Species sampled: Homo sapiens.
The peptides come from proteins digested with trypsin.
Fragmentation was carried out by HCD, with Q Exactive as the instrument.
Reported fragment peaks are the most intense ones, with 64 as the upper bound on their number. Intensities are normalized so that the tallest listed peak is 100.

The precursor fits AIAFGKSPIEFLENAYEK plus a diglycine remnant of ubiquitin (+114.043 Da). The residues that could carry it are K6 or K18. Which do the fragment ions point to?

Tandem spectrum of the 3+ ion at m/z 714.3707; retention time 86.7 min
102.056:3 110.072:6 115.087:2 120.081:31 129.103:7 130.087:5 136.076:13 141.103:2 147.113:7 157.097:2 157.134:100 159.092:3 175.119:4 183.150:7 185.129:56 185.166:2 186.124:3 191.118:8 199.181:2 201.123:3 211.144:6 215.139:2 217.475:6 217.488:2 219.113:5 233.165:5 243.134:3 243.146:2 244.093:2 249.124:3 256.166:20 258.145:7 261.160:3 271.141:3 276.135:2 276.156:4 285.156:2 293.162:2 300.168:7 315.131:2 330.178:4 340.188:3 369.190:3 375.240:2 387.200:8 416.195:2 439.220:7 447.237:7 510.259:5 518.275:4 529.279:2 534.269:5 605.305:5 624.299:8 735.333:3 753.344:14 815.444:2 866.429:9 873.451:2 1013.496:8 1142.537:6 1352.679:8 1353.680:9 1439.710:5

AIAFGK[GG]SPIEFLENAYEK, modified at K6. Evidence: y6 at 753.344, y7 at 866.429 and y11 at 1352.679. Fits K6. Does not fit K18.

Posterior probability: 99%
Matched peaks: 102.056 [imm E], 120.081 [imm F], 129.103 [y1-18], 130.087 [y1-17], 136.076 [imm Y], 147.113 [y1], 157.134 [a2], 183.150 [internal PI-28], 185.129 [b2], 191.118 [internal AF-28], 211.144 [internal PI], 215.139 [internal IE-28], 219.113 [internal AF], 233.165 [internal FL-28], 243.134 [internal IE], 244.093 [internal EN], 256.166 [b3], 258.145 [y2-18], 261.160 [internal FL], 276.135 [internal AFG], 276.156 [y2], 300.168 [internal GK[GG]], 315.131 [internal ENA], 330.178 [internal K[GG]S], 340.188 [internal PIE], 369.190 [internal GK[GG]S-18], 387.200 [internal GK[GG]S], 439.220 [y3], 447.237 [internal FGK[GG]], 510.259 [y4], 518.275 [internal AFGK[GG]], 534.269 [internal FGK[GG]S], 624.299 [y5], 735.333 [y6-18], 753.344 [y6], 866.429 [y7], 1013.496 [y8], 1142.537 [y9], 1352.679 [y11], 1353.680 [y11 isotope], 1439.710 [y12]